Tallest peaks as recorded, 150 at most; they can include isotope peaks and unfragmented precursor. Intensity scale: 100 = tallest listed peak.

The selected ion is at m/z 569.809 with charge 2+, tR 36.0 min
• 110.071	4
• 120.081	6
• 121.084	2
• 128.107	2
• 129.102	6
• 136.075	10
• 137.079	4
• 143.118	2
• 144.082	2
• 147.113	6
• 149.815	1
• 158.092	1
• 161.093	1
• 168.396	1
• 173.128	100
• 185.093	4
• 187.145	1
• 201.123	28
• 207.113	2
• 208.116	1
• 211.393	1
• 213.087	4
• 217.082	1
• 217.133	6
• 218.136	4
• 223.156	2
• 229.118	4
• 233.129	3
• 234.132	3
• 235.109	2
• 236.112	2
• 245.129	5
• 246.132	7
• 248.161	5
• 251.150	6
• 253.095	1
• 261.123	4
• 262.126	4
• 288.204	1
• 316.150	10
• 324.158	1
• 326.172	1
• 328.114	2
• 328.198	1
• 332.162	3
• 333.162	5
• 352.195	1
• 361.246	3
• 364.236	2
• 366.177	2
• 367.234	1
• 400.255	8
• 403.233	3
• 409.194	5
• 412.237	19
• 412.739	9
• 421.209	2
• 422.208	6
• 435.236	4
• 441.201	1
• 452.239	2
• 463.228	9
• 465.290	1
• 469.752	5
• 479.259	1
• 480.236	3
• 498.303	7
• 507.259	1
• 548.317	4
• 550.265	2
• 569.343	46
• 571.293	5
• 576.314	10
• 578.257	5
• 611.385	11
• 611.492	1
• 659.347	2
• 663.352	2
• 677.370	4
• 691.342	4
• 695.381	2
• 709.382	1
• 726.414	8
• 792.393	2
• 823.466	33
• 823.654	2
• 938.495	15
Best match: SLDPDLHLTK - secure
Calculated mass: 1137.6030 Da
Intensity explained: 61%
Bonds covered: 8 of 9
Neutral mass: 1137.603 Da
Residues the ladder does not order: S1-L2
Assigned peaks:
110.071 Imm-H
129.102 y(1)-18
147.113 y(1)
173.128 a(2)
185.093 internal DP-28
201.123 b(2)
213.087 internal DP
223.156 internal LH-28
229.118 internal LD
248.161 y(2)
251.150 internal LH
316.150 b(3)
326.172 internal LDP
328.114 internal DPD
352.195 internal HLT
361.246 y(3)
364.236 internal LHL
366.177 internal DLH
403.233 y(7)-18(2+)
412.237 y(7)(2+)
412.739 y(7)(2+) M+1
441.201 internal LDPD
463.228 internal PDLH
469.752 y(8)(2+)
479.259 internal DLHL
498.303 y(4)
576.314 internal PDLHL
611.385 y(5)
709.382 y(6)-17
726.414 y(6)
823.466 y(7)
938.495 y(8)

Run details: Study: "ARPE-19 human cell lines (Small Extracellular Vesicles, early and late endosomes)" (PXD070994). The material is from Homo sapiens. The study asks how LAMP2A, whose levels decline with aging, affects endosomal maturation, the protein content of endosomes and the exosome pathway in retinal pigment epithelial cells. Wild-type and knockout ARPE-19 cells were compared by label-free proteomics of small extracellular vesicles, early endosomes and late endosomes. Conditions of this sample: strain: ARPE-19; material: late endosomes; genotype: wild type. Digestion of the proteins employed trypsin. Acquisition was done on Q Exactive HF.